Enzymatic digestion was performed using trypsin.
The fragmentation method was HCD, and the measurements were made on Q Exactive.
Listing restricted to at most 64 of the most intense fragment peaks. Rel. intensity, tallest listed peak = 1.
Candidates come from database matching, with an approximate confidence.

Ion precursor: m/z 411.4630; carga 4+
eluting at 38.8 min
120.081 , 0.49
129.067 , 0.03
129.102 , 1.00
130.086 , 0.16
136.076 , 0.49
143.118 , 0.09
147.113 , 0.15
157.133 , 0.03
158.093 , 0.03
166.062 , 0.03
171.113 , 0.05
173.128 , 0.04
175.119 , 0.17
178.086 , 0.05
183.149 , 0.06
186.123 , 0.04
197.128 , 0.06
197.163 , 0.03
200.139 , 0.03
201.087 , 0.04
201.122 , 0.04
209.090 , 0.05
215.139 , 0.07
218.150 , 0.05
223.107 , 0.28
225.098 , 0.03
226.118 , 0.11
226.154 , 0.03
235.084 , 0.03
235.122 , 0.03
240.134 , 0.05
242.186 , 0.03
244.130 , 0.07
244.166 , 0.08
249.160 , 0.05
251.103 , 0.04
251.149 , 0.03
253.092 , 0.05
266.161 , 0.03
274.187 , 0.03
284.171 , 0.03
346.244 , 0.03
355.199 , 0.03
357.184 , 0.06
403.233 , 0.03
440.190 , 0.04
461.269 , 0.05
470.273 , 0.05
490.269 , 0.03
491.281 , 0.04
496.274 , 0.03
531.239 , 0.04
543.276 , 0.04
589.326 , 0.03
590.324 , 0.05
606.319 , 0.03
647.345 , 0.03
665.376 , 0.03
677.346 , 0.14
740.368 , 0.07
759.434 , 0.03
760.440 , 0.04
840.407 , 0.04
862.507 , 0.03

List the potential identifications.
1) FDKVAELYSEDKAK (secure, 99%)

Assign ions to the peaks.
y1-H2O	129.102
Y immonium	136.076
F immonium	120.081
y1-NH3	130.086
y1	147.113
y6	677.346
y2	218.150
y4	461.269
y7	840.407
y2-NH3	201.122
y3	346.244
b4	490.269
y2-H2O	200.139

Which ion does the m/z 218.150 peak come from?
The peak at m/z 218.150 is the ion y2, which here means the last 2 residues (AK), charge 1+.

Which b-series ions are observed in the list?
b4.

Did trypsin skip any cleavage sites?
2 missed, following K3 and K12.

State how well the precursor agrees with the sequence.
Theoretical m/z 411.4635; mass error -1.3 ppm.